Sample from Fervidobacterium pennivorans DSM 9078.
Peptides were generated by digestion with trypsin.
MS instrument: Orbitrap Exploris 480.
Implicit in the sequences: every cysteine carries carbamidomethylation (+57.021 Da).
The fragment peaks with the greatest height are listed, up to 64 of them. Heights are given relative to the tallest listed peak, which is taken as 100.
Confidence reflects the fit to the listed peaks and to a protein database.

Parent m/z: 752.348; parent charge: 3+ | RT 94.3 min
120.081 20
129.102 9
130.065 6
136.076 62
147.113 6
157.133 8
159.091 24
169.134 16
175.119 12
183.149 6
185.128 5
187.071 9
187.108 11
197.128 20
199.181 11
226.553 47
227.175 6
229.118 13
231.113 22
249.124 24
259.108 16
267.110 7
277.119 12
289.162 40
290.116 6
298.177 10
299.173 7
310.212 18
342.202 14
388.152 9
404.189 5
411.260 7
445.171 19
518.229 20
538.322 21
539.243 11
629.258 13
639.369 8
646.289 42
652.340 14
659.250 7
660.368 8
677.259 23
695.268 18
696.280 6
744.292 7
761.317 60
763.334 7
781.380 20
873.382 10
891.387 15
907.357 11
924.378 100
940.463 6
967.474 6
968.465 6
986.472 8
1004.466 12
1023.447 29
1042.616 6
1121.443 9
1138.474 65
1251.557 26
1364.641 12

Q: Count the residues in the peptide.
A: Peptide length = 19 residues.

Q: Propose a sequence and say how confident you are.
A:
- EFEGMTPVLIDVYDQNDNR - very high

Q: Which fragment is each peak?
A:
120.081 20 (immonium F)
129.102 9 (?)
130.065 6 (?)
136.076 62 (immonium Y)
147.113 6 (?)
157.133 8 (?)
159.091 24 (?)
169.134 16 (internal PV-CO)
175.119 12 (y1)
183.149 6 (?)
185.128 5 (?)
187.071 9 (internal EG)
187.108 11 (?)
197.128 20 (internal PV)
199.181 11 (internal LI-CO)
226.553 47 (?)
227.175 6 (internal LI)
229.118 13 (internal ID)
231.113 22 (?)
249.124 24 (a2)
259.108 16 (b2-H2O)
267.110 7 (?)
277.119 12 (b2)
289.162 40 (y2)
290.116 6 (internal GMT)
298.177 10 (internal TPV)
299.173 7 (?)
310.212 18 (internal PVL)
342.202 14 (internal LID)
388.152 9 (b3-H2O)
404.189 5 (y3)
411.260 7 (internal TPVL)
445.171 19 (b4-H2O)
518.229 20 (y4)
538.322 21 (internal PVLID)
539.243 11 (?)
629.258 13 (y5-NH3)
639.369 8 (?)
646.289 42 (y5)
652.340 14 (?)
659.250 7 (?)
660.368 8 (?)
677.259 23 (b6-H2O)
695.268 18 (b6)
696.280 6 (?)
744.292 7 (y6-NH3)
761.317 60 (y6)
763.334 7 (?)
781.380 20 (?)
873.382 10 (b8-H2O)
891.387 15 (b8)
907.357 11 (y7-NH3)
924.378 100 (y7)
940.463 6 (?)
967.474 6 (?)
968.465 6 (?)
986.472 8 (b9-H2O)
1004.466 12 (b9)
1023.447 29 (y8)
1042.616 6 (?)
1121.443 9 (y9-NH3)
1138.474 65 (y9)
1251.557 26 (y10)
1364.641 12 (y11)